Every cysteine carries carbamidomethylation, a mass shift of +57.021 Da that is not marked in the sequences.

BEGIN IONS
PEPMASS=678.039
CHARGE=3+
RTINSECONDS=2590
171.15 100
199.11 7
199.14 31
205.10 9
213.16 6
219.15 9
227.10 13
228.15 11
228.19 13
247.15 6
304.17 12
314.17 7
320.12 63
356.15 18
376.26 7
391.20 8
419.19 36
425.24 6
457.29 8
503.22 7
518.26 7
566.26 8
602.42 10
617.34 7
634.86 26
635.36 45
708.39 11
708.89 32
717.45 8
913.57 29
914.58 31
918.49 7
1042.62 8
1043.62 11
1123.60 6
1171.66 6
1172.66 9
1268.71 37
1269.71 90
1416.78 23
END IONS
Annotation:
376.26  y3
602.42  y5
717.45  y6
913.57  y8
457.29  y8++
1042.62  y9
1171.66  y10
1268.71  y11
634.86  y11++
708.39  y12++
199.14  b2
314.17  b3
518.26  b5
617.34  b6
171.15  a2
304.17  int GFV
320.12  int DGF
356.15  int PEE
419.19  int VDGF
425.24  int PVDL
503.22  int FPEE
914.58  y8 isotope
1172.66  y10 isotope
Interpretation: VVDGFVFPEEPVDLLTKK
Est. probability: 99%
Chemical formula: C96H150N20O28
Theoretical neutral mass: 2031.0928 Da
Bond coverage: 11 of 17
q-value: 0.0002
Source protein: Carboxylic ester hydrolase (CES5A, F7C7A8)
Organism: Equus caballus
Precursor neutral mass: 2031.095 Da
Order not fixed by the main ion series: G4-F5, P11-V12, T16-K18

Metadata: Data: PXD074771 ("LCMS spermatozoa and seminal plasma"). The biological source of the sample is Equus caballus. Recorded for this sample: material: seminal plasma. The enzyme used for digestion was trypsin. The instrument in this experiment was Q Exactive HF; ions were fragmented by HCD.